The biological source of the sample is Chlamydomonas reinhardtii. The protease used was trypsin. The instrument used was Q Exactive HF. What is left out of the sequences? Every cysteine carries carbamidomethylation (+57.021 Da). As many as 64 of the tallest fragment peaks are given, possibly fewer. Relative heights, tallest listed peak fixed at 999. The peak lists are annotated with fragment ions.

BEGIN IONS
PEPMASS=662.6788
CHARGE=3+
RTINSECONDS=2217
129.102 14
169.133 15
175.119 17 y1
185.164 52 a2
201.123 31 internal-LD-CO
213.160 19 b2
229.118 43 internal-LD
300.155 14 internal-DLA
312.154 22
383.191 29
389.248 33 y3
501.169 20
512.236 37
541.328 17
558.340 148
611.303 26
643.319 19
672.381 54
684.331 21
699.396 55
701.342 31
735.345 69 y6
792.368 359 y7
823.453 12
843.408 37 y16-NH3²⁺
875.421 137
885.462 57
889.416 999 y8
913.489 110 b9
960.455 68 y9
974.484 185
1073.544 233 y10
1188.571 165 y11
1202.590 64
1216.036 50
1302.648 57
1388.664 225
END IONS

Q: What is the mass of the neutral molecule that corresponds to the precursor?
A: Take the m/z, subtract 1.00728, multiply what remains by 3, and you get 1985.015 Da.

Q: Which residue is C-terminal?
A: R, arginine.

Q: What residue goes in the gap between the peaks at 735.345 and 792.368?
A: For a gap of 57.023, the match is glycine (G), with residue mass 57.021.

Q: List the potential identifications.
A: {"LVADTGKLDLAPGACDTLR": "very likely"}

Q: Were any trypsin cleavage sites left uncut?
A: 1 (after K7).

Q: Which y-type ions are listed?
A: y1, y3, y6, y7, y8, y9, y10 and y11.